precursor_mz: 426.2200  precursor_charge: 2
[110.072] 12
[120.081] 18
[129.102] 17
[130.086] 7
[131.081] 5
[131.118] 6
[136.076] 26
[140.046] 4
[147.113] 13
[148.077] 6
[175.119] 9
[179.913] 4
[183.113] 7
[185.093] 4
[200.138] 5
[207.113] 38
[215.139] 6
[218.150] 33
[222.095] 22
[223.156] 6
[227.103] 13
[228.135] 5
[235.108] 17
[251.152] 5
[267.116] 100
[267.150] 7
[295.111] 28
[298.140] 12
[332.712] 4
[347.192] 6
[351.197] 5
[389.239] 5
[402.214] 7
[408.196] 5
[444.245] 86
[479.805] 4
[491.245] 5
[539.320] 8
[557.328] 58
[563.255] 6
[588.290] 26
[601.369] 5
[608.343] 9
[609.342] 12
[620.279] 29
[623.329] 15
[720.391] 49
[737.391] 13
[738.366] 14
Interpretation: MYLPEAK
Assignment confidence: firm, 99%
Alternative assignments: none
Mods: none | Theoretical neutral mass: 850.4259 Da | Mass error: -0.5 ppm | Share of listed intensity explained: 58% | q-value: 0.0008 | Protein's organism: Homo sapiens | Neutral mass: 850.425 Da | Cleavage: one end was not made by the enzyme | Order not fixed by the main ion series: none
Fragment assignments: 129.10 (y(1)-H2O) | 130.09 (y(1)-NH3) | 136.08 (Y immonium) | 147.11 (y(1)) | 200.14 (y(2)-H2O) | 218.15 (y(2)) | 227.10 (internal PE) | 267.12 (a(2)) | 295.11 (b(2)) | 298.14 (internal PEA) | 347.19 (y(3)) | 408.20 (b(3)) | 444.25 (y(4)) | 539.32 (y(5)-H2O) | 557.33 (y(5)) | 720.39 (y(6))

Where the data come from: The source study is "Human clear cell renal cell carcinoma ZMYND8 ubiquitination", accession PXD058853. Taxonomy: Homo sapiens. Conditions of this sample: strain: HEK293T; material: cell lysate immunoprecipitate; genotype: overexpression of tagged ZMYND8, ubiquitin and SPOP. Proteins were subjected to digestion with trypsin. Source instrument: LTQ Orbitrap Elite. Fragment peaks have been charge-reduced to 1+ wherever their charge could be determined.